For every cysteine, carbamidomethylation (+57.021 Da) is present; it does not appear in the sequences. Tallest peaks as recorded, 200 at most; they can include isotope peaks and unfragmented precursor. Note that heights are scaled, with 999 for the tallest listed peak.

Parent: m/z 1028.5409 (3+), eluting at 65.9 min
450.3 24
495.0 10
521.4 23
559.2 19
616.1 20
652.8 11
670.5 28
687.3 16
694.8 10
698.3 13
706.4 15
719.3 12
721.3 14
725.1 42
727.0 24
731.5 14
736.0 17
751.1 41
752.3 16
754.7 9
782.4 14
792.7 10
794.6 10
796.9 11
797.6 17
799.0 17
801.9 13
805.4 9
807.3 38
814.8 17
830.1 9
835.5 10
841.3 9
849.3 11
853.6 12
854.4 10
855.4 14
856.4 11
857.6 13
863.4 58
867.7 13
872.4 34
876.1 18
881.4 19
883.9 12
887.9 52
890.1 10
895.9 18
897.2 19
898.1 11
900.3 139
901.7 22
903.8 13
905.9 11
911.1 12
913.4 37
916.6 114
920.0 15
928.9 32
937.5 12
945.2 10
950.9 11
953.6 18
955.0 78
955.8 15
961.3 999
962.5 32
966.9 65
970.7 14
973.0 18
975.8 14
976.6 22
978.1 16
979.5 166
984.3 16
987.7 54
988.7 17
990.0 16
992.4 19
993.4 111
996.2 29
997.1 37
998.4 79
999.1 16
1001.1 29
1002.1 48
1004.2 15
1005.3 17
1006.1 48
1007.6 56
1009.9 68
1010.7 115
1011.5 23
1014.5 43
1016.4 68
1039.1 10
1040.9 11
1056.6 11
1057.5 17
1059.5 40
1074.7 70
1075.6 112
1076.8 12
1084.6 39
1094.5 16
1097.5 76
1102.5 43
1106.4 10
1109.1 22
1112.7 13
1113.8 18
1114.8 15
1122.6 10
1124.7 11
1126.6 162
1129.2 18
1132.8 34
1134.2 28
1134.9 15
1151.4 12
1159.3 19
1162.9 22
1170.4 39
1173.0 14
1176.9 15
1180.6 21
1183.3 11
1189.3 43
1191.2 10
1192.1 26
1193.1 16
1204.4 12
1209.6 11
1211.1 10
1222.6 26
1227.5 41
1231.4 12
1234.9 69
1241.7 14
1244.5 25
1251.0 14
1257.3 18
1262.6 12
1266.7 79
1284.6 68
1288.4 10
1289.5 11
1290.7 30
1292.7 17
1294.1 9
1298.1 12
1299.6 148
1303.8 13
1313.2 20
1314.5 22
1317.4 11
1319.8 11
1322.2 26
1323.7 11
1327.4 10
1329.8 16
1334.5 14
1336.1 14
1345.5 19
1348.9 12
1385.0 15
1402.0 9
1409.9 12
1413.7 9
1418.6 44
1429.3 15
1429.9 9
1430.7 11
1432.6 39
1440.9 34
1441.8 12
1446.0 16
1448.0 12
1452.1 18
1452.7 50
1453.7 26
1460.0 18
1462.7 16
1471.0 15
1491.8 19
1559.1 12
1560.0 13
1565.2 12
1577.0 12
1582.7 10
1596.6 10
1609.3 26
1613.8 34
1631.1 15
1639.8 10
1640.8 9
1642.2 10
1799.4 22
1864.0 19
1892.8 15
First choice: ALPSVEQFNALTSAALWGTPLPLNADGTTK
Conf.: 0.90
Calculated monoisotopic mass: 3082.5975 Da; Mass error: +1.1 ppm; Intensity explained: 21%; Bond coverage: 8 of 29
Fragment ions: 521.4 [y5], 916.6 [y9], 1126.6 [y11], 1284.6 [y13], 863.4 [y17²⁺], 872.4 [b8], 751.1 [b15²⁺], 1613.8 [b16], 900.3 [b17²⁺], 979.5 [b19²⁺], 1084.6 [b21²⁺], 1266.7 [y13-H2O], 1452.7 [y14-H2O], 1299.6 [y25-H2O²⁺], 450.3 [b5-H2O], 1075.6 [b21-H2O²⁺], 1453.7 [y14-H2O M+1]

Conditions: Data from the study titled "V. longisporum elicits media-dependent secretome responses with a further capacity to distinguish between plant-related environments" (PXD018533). Sample from Verticillium longisporum. Sample conditions: strain: Vl43; material: culture supernatant (exoproteome); medium: simulated xylem medium; time: 4 days in test medium after 4 days pre-culture. Protease for the digest: trypsin. Run on LTQ Orbitrap Velos, fragmented with CID. Fragment m/z values are accurate only to about 0.5.